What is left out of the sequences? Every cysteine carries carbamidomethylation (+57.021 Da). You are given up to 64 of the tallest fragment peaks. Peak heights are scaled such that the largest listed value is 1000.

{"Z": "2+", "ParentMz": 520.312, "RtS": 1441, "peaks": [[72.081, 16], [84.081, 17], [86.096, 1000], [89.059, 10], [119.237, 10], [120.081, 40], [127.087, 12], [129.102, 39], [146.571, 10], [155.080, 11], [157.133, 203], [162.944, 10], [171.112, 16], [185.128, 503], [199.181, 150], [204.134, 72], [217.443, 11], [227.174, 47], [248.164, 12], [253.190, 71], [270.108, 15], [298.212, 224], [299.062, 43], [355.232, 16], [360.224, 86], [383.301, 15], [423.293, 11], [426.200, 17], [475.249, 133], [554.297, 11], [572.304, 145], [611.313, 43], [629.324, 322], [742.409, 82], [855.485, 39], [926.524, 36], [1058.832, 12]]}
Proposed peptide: IALIGPN(deam)GVGK
P(correct): 0.99
Modifications: deamidation on N7; Elemental formula: C47H82N12O14; Theoretical neutral mass: 1038.6073 Da; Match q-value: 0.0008; Residues the ladder does not order: G8-V9, G10-K11
Fragment matches:
* 204.134 = y2
* 360.224 = y4
* 475.249 = y5
* 572.304 = y6
* 629.324 = y7
* 742.409 = y8
* 855.485 = y9
* 926.524 = y10
* 185.128 = b2
* 298.212 = b3
* 129.102 = y1-H2O
* 157.133 = a2
* 127.087 = int GP-CO
* 155.080 = int GP
* 171.112 = int IG
* 199.181 = int LI-CO
* 227.174 = int LI
* 270.108 = int GPN(deam)
* 355.232 = int ALIG
* 426.200 = int PN(deam)GVG
* 72.081 = V immonium
* 84.081 = K-NH3 immonium
* 86.096 = L/I immonium

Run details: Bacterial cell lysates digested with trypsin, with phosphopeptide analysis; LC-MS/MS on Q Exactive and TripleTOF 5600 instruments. The digesting enzyme was trypsin.